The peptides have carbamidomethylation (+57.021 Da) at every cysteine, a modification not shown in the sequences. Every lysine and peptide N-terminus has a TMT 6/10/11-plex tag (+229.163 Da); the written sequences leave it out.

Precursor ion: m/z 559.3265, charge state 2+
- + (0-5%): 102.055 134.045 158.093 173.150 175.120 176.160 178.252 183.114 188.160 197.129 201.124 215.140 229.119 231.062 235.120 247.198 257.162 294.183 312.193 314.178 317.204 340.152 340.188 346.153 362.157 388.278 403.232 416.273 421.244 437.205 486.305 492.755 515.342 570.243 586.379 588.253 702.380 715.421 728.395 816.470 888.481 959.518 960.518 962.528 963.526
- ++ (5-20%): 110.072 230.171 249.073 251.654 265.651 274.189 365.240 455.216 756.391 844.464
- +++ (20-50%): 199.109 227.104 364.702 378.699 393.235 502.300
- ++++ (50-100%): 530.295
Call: SVVAEEVR
ID confidence: 90%
Molecular formula: C45[13C]4H85N12[15N]O16
Mass error: +3.8 ppm
Intensity explained: 13%
Cleavages seen: 7 of 7
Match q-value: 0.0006
Peptide ends: one end was not made by the enzyme
Order taken from the database: none
Assignments: 175.12 y1+, 274.19 y2+, 403.23 y3+, 702.38 y6+, 317.20 b1+, 416.27 b2+, 515.34 b3+, 586.38 b4+, 715.42 b5+, 844.46 b6+, 158.09 y1-NH3+, 257.16 y2-NH3+, 388.28 a2+, 816.47 a6+, 102.06 imm. E, 230.17 intact tag

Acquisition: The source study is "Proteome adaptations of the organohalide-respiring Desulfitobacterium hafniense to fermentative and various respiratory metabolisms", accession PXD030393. The sample analysed here came from Desulfitobacterium hafniense DCB-2. Sample details: strain: DCB-2; material: cells; extract: OFF-Gel peptide fraction; fraction: 01. enzyme=trypsin. Peptides were fragmented with HCD and the spectra were recorded on Orbitrap Fusion Lumos.